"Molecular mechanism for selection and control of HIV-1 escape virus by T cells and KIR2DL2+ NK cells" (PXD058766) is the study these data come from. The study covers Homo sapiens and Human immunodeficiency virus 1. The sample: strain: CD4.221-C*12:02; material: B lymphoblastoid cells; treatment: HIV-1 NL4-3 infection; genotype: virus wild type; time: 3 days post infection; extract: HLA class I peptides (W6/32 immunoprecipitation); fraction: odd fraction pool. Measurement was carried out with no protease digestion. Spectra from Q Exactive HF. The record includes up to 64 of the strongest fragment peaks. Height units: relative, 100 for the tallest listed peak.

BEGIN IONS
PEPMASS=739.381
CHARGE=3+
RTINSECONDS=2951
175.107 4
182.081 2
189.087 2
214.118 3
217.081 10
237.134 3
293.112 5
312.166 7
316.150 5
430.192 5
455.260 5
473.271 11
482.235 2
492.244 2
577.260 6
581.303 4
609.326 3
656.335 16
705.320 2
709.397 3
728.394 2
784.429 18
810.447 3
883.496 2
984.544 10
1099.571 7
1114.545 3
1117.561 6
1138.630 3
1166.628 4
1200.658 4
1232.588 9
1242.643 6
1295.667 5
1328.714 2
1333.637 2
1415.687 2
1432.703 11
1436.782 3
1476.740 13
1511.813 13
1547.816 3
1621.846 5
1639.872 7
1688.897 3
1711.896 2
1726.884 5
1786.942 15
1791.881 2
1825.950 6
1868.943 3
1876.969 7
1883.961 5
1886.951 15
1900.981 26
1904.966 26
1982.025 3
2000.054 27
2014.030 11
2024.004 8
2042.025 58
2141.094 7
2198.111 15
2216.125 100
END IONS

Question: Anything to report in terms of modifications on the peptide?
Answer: No reportable modification.

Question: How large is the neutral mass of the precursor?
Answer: 2215.121 Da; that is (m/z − 1.00728) times 3.

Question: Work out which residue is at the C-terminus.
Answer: Residue: glycine (G).

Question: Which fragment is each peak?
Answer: y2 (175.107), y3 (312.166), y7 (656.335), y8 (784.429), y9 (883.496), y10 (984.544), y11 (1099.571), y15 (1511.813), y16 (1639.872), y17 (1786.942), y18 (1900.981), y19 (2000.054), b2 (217.081), b3 (316.150), b4 (430.192), b5 (577.260), b6 (705.320), b10 (1117.561), b11 (1232.588), b12 (1333.637), b13 (1432.703), b17 (1791.881), b18 (1904.966), b19 (2042.025), b20 (2141.094), y6-H2O (581.303), y14-H2O (1436.782), y18-NH3 (1883.961), y19-H2O (1982.025), b13-NH3 (1415.687), b18-H2O (1886.951), b19-H2O (2024.004), a2 (189.087), a18 (1876.969), a19 (2014.030), precursor (2216.125), internal VN (214.118), internal HV (237.134)

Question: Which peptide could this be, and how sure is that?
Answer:
* TDVNFQGKNLDTVKGSSLHVG, 99%

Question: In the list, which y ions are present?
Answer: y2, y3, y7, y8, y9, y10, y11, y15, y16, y17, y18 and y19.

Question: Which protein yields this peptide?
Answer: Plexin-B2 (PLXNB2, O15031, Homo sapiens), residues 683 to 703.

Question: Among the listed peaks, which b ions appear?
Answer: b2, b3, b4, b5, b6, b10, b11, b12, b13, b17, b18, b19 and b20.

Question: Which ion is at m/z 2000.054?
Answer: m/z 2000.054 is labelled y19, which refers to the last 19 residues (VNFQGKNLDTVKGSSLHVG), charge 1+.